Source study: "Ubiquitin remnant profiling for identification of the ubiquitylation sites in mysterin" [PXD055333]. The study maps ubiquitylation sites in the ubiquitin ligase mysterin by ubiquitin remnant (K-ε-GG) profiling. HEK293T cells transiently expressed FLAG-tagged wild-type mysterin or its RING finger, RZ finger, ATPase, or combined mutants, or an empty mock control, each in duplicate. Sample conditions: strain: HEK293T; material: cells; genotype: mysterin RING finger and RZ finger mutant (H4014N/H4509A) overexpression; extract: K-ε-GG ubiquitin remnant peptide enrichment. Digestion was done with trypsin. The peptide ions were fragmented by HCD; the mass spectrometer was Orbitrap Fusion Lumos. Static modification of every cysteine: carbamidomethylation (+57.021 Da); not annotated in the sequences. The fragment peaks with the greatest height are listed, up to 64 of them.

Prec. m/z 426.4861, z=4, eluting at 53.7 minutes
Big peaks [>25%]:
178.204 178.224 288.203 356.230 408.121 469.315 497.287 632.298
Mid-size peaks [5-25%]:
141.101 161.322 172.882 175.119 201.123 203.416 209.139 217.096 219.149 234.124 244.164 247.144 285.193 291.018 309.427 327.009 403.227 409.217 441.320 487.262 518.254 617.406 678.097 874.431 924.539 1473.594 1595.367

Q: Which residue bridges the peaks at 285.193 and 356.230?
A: The spacing comes out at 71.037. That corresponds to alanine (A), residue mass 71.037.

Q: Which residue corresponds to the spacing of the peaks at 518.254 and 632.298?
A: The observed gap, 114.044, agrees with the residue mass of asparagine (N), 114.043.

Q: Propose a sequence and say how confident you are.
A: KGVAINFVK(+114.04)NDDIR
How sure: 0.99
Next best: none

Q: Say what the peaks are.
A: {"y2": 288.203, "b4": 356.230, "b5": 469.315, "y5": 632.298, "y1": 175.119, "y6": 874.431, "y4": 518.254, "internal FV-CO": 219.149, "y3": 403.227, "b3": 285.193, "y7++": 487.262, "a5": 441.320, "internal FV": 247.144}

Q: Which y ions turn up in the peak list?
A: y1, y2, y3, y4, y5, y6 and y7.